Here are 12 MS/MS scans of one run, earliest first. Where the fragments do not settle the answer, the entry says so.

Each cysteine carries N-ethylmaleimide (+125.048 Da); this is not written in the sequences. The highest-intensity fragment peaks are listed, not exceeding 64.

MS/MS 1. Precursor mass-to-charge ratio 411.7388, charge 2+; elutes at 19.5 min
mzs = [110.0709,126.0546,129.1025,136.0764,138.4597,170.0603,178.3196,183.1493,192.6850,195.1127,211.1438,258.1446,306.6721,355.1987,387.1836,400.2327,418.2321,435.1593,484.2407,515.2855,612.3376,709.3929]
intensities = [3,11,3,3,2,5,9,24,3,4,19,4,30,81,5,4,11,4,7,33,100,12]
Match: IPPPPSSK
Match probability: 0.99
Peak identities: 612.3376 (y6) | 355.1987 (y7^2+) | 515.2855 (y5) | 306.6721 (y6^2+) | 183.1493 (a2) | 211.1438 (b2) | 709.3929 (y7) | 418.2321 (y4) | 258.1446 (y5^2+) | 195.1127 (int(PP)) | 129.1025 (y1-H2O)

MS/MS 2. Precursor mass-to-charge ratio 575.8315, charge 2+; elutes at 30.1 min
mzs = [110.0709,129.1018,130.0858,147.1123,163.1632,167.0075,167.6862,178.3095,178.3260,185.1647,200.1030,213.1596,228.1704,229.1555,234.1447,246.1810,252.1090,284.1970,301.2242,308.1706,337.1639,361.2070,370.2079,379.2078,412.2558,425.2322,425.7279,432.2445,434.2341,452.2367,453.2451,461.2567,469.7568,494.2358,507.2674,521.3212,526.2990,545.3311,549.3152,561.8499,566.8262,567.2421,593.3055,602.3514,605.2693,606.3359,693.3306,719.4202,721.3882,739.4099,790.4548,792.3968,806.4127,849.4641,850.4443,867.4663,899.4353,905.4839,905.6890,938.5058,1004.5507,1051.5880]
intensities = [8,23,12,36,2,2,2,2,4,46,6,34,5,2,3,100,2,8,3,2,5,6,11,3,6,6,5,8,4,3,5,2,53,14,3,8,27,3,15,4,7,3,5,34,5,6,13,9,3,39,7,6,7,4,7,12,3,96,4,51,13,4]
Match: VLAQHGIADVK
Match probability: 0.99
Peak identities: 246.1810 (y2) | 905.4839 (b9) | 469.7568 (y9^2+) | 938.5058 (y9) | 185.1647 (a2) | 739.4099 (y7) | 147.1123 (y1) | 213.1596 (b2) | 602.3514 (y6) | 526.2990 (y10^2+) | 129.1018 (y1-H2O) | 549.3152 (b5) | 1004.5507 (b10) | 130.0858 (y1-NH3) | 867.4663 (y8) | 370.2079 (y7^2+) | 719.4202 (b7) | 521.3212 (a5) | 432.2445 (y4) | 110.0709 (imm H) | 284.1970 (b3) | 566.8262 (precursor-H2O^2+) | 790.4548 (b8) | 850.4443 (y8-NH3) | 606.3359 (b6) | 412.2558 (b4) | 361.2070 (y3) | 425.2322 (y8-H2O^2+) | 200.1030 (int(AQ)) | 425.7279 (y8-NH3^2+) | 453.2451 (b9^2+) | 337.1639 (int(AQH)) | 228.1704 (y2-H2O) | 849.4641 (y8-H2O) | 434.2341 (y8^2+) | 1051.5880 (y10) | 379.2078 (int(HGIA)) | 545.3311 (y5) | 308.1706 (int(HGI)) | 229.1555 (y2-NH3)

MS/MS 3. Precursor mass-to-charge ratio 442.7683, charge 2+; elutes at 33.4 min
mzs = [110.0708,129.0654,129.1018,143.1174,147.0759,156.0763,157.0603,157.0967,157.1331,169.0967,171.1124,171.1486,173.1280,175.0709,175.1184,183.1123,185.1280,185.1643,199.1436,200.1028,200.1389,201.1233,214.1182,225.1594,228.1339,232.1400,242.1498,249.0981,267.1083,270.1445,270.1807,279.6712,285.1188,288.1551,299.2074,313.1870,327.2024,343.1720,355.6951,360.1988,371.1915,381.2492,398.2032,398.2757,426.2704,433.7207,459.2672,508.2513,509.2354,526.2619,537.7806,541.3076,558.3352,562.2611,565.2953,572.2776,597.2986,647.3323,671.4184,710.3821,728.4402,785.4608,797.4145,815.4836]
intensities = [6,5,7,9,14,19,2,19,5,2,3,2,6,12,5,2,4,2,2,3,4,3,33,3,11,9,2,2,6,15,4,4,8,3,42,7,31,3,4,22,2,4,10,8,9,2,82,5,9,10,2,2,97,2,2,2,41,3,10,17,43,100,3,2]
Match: VGGLVVQGR
Match probability: 0.99
Peak identities: 785.4608 (y8) | 558.3352 (y5) | 459.2672 (y4) | 728.4402 (y7) | 299.2074 (a4) | 214.1182 (b3) | 327.2024 (b4) | 360.1988 (y3) | 157.0967 (b2) | 228.1339 (int(VQ)) | 671.4184 (y6) | 426.2704 (b5) | 232.1400 (y2) | 143.1174 (int(GL-CO)) | 398.2757 (a5) | 129.1018 (a2) | 175.1184 (y1) | 200.1389 (int(VQ-CO)) | 270.1807 (int(GLV)) | 279.6712 (y5^2+) | 171.1124 (int(GL)) | 343.1720 (y3-NH3) | 199.1436 (int(VV)) | 171.1486 (int(VV-CO)) | 541.3076 (y5-NH3)

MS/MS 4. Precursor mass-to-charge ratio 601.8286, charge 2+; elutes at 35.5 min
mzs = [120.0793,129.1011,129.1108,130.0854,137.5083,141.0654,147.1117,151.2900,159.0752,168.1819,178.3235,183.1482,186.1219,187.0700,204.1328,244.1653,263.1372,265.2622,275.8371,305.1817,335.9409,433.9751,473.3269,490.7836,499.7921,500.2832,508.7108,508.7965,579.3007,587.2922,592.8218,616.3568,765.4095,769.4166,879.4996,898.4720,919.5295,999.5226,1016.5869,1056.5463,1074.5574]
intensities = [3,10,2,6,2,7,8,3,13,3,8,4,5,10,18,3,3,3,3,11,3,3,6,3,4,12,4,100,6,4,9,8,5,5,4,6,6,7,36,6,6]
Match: GEPFRPLTTGK
Match probability: 0.99
Peak identities: 508.7965 (y9^2+) | 1016.5869 (y9) | 204.1328 (y2) | 159.0752 (a2) | 500.2832 (y9-NH3^2+) | 305.1817 (y3) | 187.0700 (b2) | 129.1011 (y1-H2O) | 592.8218 (precursor-H2O^2+) | 147.1117 (y1) | 616.3568 (y6) | 999.5226 (b9) | 130.0854 (y1-NH3) | 1056.5463 (b10) | 898.4720 (b8) | 919.5295 (y8) | 186.1219 (y2-H2O) | 587.2922 (b5) | 499.7921 (y9-H2O^2+) | 120.0793 (imm F)

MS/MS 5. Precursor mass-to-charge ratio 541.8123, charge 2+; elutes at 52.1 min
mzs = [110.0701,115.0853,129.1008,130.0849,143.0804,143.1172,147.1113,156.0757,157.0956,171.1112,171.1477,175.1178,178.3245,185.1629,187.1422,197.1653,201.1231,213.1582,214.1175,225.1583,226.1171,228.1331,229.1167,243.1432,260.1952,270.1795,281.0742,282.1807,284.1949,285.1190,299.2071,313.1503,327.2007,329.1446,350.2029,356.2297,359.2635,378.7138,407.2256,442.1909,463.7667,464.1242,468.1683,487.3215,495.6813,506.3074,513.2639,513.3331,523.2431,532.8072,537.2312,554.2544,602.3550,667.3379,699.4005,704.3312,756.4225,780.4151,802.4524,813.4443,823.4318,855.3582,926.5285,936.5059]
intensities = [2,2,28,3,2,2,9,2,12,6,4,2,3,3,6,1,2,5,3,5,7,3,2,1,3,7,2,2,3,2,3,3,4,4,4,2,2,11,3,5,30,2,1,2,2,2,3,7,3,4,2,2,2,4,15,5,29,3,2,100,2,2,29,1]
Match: GVLGGPDQVLK
Match probability: 0.99
Peak identities: 813.4443 (y8) | 463.7667 (y9^2+) | 756.4225 (y7) | 926.5285 (y9) | 129.1008 (a2) | 699.4005 (y6) | 157.0956 (b2) | 378.7138 (y7^2+) | 147.1113 (y1) | 270.1795 (b3) | 171.1112 (int(LG)) | 213.1582 (int(VL)) | 327.2007 (b4) | 350.2029 (y6^2+) | 532.8072 (precursor-H2O^2+) | 260.1952 (y2) | 185.1629 (int(VL-CO)) | 228.1331 (int(QV)) | 130.0849 (y1-NH3) | 299.2071 (a4) | 407.2256 (y8^2+) | 487.3215 (y4) | 359.2635 (y3) | 823.4318 (b9) | 143.1172 (int(LG-CO)) | 602.3550 (y5) | 936.5059 (b10)

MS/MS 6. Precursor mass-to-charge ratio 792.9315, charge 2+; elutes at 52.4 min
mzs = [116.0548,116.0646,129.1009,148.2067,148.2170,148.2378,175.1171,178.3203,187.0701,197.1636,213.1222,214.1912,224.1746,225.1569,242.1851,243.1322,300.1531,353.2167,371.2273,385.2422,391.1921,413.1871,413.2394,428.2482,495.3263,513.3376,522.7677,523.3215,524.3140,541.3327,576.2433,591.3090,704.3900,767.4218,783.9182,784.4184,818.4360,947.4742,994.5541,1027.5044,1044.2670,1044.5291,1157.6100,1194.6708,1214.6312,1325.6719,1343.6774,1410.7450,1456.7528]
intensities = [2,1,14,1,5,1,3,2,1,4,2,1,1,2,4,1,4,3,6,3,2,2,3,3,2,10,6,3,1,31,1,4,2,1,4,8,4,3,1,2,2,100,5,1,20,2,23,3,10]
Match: KLEGLPENLTVSER
Match probability: 0.99
Peak identities: 1044.5291 (y9) | 541.3327 (b5) | 1343.6774 (y12) | 1214.6312 (y11) | 513.3376 (a5) | 1456.7528 (y13) | 784.4184 (precursor-NH3^2+) | 522.7677 (y9^2+) | 371.2273 (b3) | 1157.6100 (y10) | 300.1531 (int(LEG)) | 242.1851 (b2) | 783.9182 (precursor-H2O^2+) | 818.4360 (y7) | 591.3090 (y5) | 947.4742 (y8) | 175.1171 (y1) | 523.3215 (b5-H2O) | 1410.7450 (b13) | 353.2167 (b3-H2O) | 413.2394 (int(LEGL)) | 428.2482 (b4) | 391.1921 (y3) | 704.3900 (y6) | 1027.5044 (y9-NH3) | 225.1569 (b2-NH3) | 1325.6719 (y12-H2O) | 994.5541 (b9) | 1194.6708 (b11) | 224.1746 (b2-H2O) | 767.4218 (b7) | 187.0701 (int(EG)) | 214.1912 (a2) | 243.1322 (int(LE))

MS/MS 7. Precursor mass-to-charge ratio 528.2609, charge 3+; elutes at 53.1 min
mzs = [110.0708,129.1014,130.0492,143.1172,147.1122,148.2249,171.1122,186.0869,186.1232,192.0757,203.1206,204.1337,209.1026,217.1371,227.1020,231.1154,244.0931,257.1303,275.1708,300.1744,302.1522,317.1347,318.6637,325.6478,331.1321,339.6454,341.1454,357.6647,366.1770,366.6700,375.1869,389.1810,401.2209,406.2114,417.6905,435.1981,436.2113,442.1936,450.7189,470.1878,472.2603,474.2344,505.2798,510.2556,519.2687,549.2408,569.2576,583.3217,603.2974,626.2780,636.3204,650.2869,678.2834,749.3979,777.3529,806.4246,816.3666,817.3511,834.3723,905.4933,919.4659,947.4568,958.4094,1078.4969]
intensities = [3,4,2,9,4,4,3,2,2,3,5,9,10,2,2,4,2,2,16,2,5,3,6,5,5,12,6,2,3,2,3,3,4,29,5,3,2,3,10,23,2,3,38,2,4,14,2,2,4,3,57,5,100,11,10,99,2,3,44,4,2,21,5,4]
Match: AHPENEVGLMVMAGK
Match probability: 0.99
Peak identities: 678.2834 (b6) | 806.4246 (y8) | 636.3204 (y6) | 834.3723 (b8) | 505.2798 (y5) | 406.2114 (y4) | 470.1878 (int(PENE)) | 947.4568 (b9) | 275.1708 (y3) | 549.2408 (b5) | 339.6454 (b6^2+) | 749.3979 (y7) | 209.1026 (b2) | 777.3529 (b7) | 204.1337 (y2) | 143.1172 (int(GL-CO)) | 341.1454 (int(PEN)) | 318.6637 (y6^2+) | 203.1206 (int(MV-CO)) | 331.1321 (b6-NH3^2+) | 302.1522 (int(GLM)) | 417.6905 (b8^2+) | 650.2869 (a6) | 1078.4969 (b10) | 231.1154 (int(MV)) | 905.4933 (y9) | 129.1014 (y1-H2O) | 401.2209 (int(VGLM)) | 147.1122 (y1) | 435.1981 (b4) | 171.1122 (int(GL)) | 626.2780 (int(PENEVG)) | 110.0708 (imm H) | 474.2344 (b9^2+) | 389.1810 (b7^2+) | 817.3511 (b8-NH3) | 919.4659 (a9) | 569.2576 (int(PENEV)) | 186.1232 (y2-H2O) | 816.3666 (b8-H2O) | 244.0931 (int(EN)) | 227.1020 (int(PE))

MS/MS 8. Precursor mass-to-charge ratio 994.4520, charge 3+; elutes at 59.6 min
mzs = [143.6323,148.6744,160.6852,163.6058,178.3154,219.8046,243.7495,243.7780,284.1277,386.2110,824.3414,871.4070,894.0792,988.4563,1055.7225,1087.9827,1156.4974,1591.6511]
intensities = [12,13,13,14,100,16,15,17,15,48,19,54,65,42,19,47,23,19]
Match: ETAPLASHPDMFTASARPDDPSWDPNR
Match probability: 0.60
Peak identities: 894.0792 (y24^3+) | 871.4070 (y7) | 386.2110 (y3) | 1087.9827 (y19^2+) | 988.4563 (precursor-H2O^3+) | 1156.4974 (y20^2+) | 284.1277 (b3-H2O)

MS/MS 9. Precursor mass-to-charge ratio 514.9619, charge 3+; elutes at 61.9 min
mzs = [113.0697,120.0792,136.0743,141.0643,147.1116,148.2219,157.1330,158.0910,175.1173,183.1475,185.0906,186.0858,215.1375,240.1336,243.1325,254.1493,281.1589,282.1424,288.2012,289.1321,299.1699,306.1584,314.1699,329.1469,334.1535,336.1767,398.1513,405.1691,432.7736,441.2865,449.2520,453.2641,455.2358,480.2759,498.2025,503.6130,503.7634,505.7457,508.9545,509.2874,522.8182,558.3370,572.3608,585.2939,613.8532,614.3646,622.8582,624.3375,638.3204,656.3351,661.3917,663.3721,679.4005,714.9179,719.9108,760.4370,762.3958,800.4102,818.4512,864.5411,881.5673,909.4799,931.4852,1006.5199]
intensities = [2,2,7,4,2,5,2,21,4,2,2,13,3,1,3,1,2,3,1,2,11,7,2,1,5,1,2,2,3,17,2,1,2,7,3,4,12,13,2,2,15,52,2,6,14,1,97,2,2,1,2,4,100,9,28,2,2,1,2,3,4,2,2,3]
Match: NALEAYPLVGAIRR
Match probability: 0.99
Peak identities: 679.4005 (y12^2+) | 622.8582 (y11^2+) | 558.3370 (y10^2+) | 158.0910 (a2) | 441.2865 (y8^2+) | 522.8182 (y9^2+) | 613.8532 (y11-H2O^2+) | 186.0858 (b2) | 299.1699 (b3) | 714.9179 (y13^2+) | 136.0743 (imm Y) | 175.1173 (y1) | 881.5673 (y8) | 243.1325 (int(LE)) | 864.5411 (y8-NH3) | 282.1424 (b3-NH3) | 215.1375 (int(LE-CO)) | 432.7736 (y8-NH3^2+) | 509.2874 (precursor-NH3^3+) | 572.3608 (y5) | 281.1589 (b3-H2O) | 314.1699 (int(ALE)) | 508.9545 (precursor-H2O^3+)

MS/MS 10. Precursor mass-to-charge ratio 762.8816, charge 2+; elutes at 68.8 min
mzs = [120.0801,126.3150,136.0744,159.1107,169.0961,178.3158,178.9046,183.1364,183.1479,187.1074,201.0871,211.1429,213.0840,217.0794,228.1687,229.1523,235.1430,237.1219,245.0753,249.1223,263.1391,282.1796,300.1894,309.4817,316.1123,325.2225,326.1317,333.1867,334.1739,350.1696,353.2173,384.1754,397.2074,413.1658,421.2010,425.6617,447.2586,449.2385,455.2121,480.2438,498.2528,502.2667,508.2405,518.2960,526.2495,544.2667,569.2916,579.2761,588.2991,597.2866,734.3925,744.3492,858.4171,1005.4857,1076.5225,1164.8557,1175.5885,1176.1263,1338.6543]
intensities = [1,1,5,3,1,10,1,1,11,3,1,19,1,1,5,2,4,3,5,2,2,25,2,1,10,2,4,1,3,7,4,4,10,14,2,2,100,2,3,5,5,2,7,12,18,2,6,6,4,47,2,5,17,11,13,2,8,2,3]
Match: SVYVAFPVEDVGDK
Match probability: 0.90
Peak identities: 858.4171 (y8) | 1076.5225 (y10) | 1005.4857 (y9) | 1175.5885 (y11) | 350.1696 (b3) | 136.0744 (imm Y) | 588.2991 (y11^2+) | 1338.6543 (y12) | 187.1074 (b2) | 159.1107 (a2) | 449.2385 (b4) | 502.2667 (b5-H2O) | 421.2010 (y8-NH3^2+) | 120.0801 (imm F) | 169.0961 (b2-H2O)

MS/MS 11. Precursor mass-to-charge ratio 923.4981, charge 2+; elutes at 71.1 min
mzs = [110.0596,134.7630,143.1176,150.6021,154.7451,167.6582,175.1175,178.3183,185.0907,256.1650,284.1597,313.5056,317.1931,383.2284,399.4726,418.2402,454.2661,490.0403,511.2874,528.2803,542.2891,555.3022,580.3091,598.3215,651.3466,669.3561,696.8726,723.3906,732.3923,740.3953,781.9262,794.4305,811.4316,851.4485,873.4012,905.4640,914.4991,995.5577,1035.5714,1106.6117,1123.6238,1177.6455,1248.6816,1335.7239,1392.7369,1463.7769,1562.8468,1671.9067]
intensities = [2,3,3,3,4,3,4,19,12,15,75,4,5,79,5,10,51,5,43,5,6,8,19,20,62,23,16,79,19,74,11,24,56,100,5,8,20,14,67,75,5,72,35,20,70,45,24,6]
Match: [Acetyl]-AAVVAGSAAALAGAPAHTAAR
Match probability: 0.99
Peak identities: 851.4485 (y9) | 383.2284 (b4) | 723.3906 (y7) | 284.1597 (b3) | 1106.6117 (y12) | 740.3953 (b9) | 1177.6455 (y13) | 1392.7369 (y16) | 1035.5714 (y11) | 651.3466 (b8-H2O) | 811.4316 (b10) | 454.2661 (b5) | 1463.7769 (y17) | 511.2874 (b6) | 1248.6816 (y14) | 794.4305 (y8) | 1562.8468 (y18) | 669.3561 (b8) | 1335.7239 (y15) | 598.3215 (b7) | 914.4991 (precursor-H2O^2+) | 580.3091 (b7-H2O) | 732.3923 (y17^2+) | 696.8726 (y16^2+) | 256.1650 (a3) | 995.5577 (b12) | 185.0907 (b2) | 781.9262 (y18^2+) | 418.2402 (y4) | 905.4640 (y10-NH3) | 555.3022 (y5) | 1671.9067 (b20) | 317.1931 (y3) | 1123.6238 (b14) | 175.1175 (y1)

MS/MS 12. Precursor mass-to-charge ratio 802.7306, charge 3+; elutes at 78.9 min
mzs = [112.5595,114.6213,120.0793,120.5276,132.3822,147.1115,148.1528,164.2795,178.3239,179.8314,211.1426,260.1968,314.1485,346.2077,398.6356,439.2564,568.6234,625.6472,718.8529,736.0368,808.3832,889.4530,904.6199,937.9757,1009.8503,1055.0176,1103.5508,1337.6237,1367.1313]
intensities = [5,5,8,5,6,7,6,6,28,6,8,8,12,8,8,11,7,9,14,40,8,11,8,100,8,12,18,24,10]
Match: EAPSFPLIDVPDHQLNEEDLK
Match probability: 0.90
Peak identities: 937.9757 (y16^2+) | 736.0368 (y19^3+) | 1337.6237 (y11) | 1103.5508 (y19^2+) | 718.8529 (y12^2+) | 1055.0176 (y18^2+) | 889.4530 (y15^2+) | 439.2564 (int(PLID)) | 260.1968 (y2) | 120.0793 (imm F) | 211.1426 (int(PL)) | 147.1115 (y1)

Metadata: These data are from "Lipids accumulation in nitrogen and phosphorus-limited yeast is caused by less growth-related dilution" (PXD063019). Species listed for the study: Yarrowia lipolytica and Rhodotorula toruloides. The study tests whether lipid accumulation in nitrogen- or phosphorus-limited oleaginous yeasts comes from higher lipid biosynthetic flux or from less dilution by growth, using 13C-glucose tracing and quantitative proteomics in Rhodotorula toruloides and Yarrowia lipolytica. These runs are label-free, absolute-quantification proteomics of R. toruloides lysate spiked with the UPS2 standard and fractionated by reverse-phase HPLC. Digestion of the proteins employed trypsin. Frag. method: HCD.